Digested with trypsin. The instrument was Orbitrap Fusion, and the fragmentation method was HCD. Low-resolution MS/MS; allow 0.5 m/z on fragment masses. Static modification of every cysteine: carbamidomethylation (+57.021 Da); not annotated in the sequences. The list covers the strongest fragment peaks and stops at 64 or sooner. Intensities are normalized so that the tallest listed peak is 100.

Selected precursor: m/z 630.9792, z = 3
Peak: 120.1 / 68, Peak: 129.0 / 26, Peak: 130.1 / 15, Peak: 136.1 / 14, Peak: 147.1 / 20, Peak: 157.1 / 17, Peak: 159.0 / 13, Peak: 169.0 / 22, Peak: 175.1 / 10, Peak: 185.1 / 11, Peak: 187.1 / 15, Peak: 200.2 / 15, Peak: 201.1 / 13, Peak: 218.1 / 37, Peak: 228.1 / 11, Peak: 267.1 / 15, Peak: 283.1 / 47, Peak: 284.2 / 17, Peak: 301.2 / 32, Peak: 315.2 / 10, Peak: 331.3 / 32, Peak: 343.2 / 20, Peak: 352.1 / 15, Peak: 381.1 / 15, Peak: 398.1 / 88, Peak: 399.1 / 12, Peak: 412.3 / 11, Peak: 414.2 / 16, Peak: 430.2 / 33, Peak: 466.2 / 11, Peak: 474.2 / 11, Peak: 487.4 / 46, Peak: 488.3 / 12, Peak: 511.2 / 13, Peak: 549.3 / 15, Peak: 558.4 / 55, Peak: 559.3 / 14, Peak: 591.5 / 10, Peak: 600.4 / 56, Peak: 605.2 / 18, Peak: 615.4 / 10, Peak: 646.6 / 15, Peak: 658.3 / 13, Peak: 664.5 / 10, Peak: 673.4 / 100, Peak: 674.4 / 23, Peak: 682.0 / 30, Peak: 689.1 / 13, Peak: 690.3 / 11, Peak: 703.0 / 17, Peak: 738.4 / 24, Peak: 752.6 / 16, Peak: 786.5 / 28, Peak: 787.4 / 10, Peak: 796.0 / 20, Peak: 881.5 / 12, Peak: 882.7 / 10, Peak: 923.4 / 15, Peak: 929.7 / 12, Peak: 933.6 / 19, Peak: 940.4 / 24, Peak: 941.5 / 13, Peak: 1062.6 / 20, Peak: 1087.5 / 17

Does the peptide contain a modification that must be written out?
No modification to report.

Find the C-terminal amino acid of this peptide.
Lysine, i.e. K.

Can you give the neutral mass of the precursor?
1889.916 Da, where the mass equals 3 times (m/z − 1.00728).

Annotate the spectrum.
y7: 673.4
b4-H2O: 398.1
imm F: 120.1
y11^2: 600.4
y6: 558.4
b3-H2O: 283.1
y5: 487.4
y2: 218.1
y4: 430.2
y3: 331.3
b3: 301.2
y12^2: 682.0
y8: 786.5
b8-H2O: 940.4
y13^2: 738.4
y7+i: 674.4
y10: 1062.6
y1: 147.1
y14^2: 796.0
y9: 933.6
b12^2: 703.0
b9-H2O: 1087.5
b2: 187.1
y2-H2O: 200.2
y6+i: 559.3
imm Y: 136.1
b11-H2O^2: 658.3
a2: 159.0
b5-H2O: 511.2
b8-H2O+i: 941.5
y5+i: 488.3
y16^2: 881.5
y8+i: 787.4

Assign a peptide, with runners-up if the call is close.
EGNDLYHEFLDAGVIAK
Chance of being right: 99%